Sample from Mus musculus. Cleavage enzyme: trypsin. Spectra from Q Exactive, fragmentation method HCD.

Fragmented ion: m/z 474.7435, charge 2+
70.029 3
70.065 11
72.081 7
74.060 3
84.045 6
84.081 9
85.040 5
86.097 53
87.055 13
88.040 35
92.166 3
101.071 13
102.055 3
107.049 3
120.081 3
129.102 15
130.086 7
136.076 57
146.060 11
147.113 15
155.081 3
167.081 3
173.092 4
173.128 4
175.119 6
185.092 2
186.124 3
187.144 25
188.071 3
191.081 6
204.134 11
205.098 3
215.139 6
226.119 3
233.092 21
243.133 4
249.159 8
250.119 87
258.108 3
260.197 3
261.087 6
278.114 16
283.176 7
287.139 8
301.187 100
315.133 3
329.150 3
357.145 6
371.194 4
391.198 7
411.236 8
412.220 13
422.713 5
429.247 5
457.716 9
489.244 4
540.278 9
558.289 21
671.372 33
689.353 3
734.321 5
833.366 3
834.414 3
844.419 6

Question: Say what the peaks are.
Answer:
70.07	imm(P)
84.05	imm(E-18)
84.08	imm(K-17)
86.10	imm(L/I)
87.06	a1
101.07	imm(Q)
102.06	imm(E)
129.10	y1-18
130.09	y1-17
136.08	imm(Y)
147.11	y1
155.08	internal PG
186.12	y2-18
204.13	y2
215.14	internal LE-28
226.12	internal QP
243.13	internal LE
250.12	a2
258.11	internal EQ
261.09	b2-17
278.11	b2
283.18	y3-18
301.19	y3
371.19	internal LEQ
391.20	b3
411.24	y4-18
412.22	y4-17
429.25	y4
540.28	y5-18
558.29	y5
671.37	y6

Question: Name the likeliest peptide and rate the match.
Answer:
  NYLEQPGK (confidence 99%)

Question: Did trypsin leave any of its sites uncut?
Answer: None.

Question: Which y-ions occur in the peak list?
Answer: y1, y2, y3, y4, y5 and y6.

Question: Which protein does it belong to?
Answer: Sarcoplasmic/endoplasmic reticulum calcium ATPase 2 (Atp2a2, O55143), residues 989 to 996.

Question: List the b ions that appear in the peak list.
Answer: b2 and b3.